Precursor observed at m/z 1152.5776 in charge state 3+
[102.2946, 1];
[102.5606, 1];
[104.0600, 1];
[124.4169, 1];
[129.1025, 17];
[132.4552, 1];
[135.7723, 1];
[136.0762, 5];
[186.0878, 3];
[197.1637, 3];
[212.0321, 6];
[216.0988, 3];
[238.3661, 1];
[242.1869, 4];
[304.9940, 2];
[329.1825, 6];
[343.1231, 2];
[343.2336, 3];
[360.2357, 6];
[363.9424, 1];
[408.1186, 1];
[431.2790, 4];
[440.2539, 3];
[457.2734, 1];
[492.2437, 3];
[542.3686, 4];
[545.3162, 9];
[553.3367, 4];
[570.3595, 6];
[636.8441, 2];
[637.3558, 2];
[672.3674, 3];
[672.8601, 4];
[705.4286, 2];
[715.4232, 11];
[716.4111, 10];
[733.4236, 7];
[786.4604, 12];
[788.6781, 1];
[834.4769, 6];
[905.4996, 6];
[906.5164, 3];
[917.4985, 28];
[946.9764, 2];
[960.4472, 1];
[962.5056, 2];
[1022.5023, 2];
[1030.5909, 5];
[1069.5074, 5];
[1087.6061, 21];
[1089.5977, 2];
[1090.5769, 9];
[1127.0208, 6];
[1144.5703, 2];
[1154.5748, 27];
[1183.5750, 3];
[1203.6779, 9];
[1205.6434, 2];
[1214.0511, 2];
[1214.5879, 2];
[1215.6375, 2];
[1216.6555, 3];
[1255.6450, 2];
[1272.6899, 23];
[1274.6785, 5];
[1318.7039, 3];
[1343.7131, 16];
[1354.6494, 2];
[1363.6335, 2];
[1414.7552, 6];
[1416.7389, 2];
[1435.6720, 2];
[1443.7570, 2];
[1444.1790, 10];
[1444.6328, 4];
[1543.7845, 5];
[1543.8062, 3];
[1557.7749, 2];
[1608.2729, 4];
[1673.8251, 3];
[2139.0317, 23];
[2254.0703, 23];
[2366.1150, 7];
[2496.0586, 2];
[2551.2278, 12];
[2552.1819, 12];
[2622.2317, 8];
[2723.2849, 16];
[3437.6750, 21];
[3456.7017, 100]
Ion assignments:
* 360.24 = y3
* 431.28 = y4
* 545.32 = y5
* 715.42 = y7
* 786.46 = y8
* 917.50 = y9
* 1030.59 = y10
* 1087.61 = y11
* 1272.69 = y13
* 636.84 = y13^2
* 1343.71 = y14
* 672.37 = y14^2
* 1414.76 = y15
* 1543.81 = y16
* 946.98 = y19^2
* 1069.51 = y22^2
* 1127.02 = y23^2
* 2366.12 = y24
* 1183.58 = y24^2
* 2551.23 = y26
* 2622.23 = y27
* 2723.28 = y28
* 242.19 = b2
* 343.23 = b3
* 457.27 = b4
* 570.36 = b5
* 733.42 = b6
* 834.48 = b7
* 905.50 = b8
* 1090.58 = b10
* 1203.68 = b11
* 1318.70 = b12
* 129.10 = y1-H2O
* 1255.65 = y13-NH3
* 440.25 = b4-NH3
* 553.34 = b5-NH3
* 716.41 = b6-NH3
* 542.37 = a5
* 705.43 = a6
* 186.09 = internal GQ
* 216.10 = internal TN
* 329.18 = internal ITN
* 492.24 = internal TNLY
* 136.08 = imm. Y
Shortlist:
1) KITNLYTAGQIN[Deamidated]GTSGYEEAAGQGIMAGINAGRK | 99%
Modified residues: deamidation on N12
Elemental formula: C147H239N43O51S
Calculated mass: 3454.7151 Da
Explained intensity: 52%
Backbone bonds with an ion: 23 of 33
Protein match: tRNA uridine 5-carboxymethylaminomethyl modification enzyme MnmG (mnmG, P25812)
Location: 361-394
Taxon: Bacillus subtilis
Precursor neutral mass: 3454.711 Da
Order not shown by the fragments: K1-I2, G9-Q10, G13-S15, G16-E18, G22-Q23, G28-I29, G32-K34

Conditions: Derived from Bacillus subtilis subsp. subtilis str. 168. Sample details: strain: 168. Digestion protease: trypsin. Run on Q Exactive.